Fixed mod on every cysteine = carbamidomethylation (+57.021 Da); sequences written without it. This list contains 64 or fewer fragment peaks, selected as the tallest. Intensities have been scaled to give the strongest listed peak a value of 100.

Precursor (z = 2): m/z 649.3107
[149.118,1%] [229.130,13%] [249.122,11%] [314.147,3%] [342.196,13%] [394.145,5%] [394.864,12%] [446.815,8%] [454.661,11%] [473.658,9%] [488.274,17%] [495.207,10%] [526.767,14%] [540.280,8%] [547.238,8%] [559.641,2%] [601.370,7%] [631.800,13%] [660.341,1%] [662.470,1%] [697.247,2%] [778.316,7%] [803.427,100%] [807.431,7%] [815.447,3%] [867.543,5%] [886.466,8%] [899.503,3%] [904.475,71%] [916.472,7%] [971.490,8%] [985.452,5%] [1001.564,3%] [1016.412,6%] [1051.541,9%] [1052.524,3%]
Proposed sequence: DMFTSDLEIAR
Probability: 99%
Modifications: none
Formula: C55H88N14O20S
Calculated monoisotopic mass: 1296.6020 Da
Precursor error: +3.7 ppm
Share of listed intensity explained: 59%
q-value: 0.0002
Neutral mass: 1296.607 Da
Order not fixed by the main ion series: D1-M2, S5-D6, E8-R11
Labelled peaks:
* 488.274 = y4
* 601.370 = y5
* 803.427 = y7
* 904.475 = y8
* 1051.541 = y9
* 394.145 = b3
* 697.247 = b6
* 229.130 = y2-17
* 886.466 = y8-18
* 249.122 = int(FT)

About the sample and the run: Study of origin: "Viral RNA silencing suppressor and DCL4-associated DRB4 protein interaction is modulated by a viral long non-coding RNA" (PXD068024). The origin of the sample is Nicotiana benthamiana. Sample conditions: material: leaf; treatment: TurboID-EYFP-p14 (bait); extract: streptavidin enrichment of biotinylated proteins; dose: 200 µM biotin; time: 40 h post-infiltration plus 6 h biotin; method: timsTOF Pro 2, DDA. The digesting enzyme was trypsin.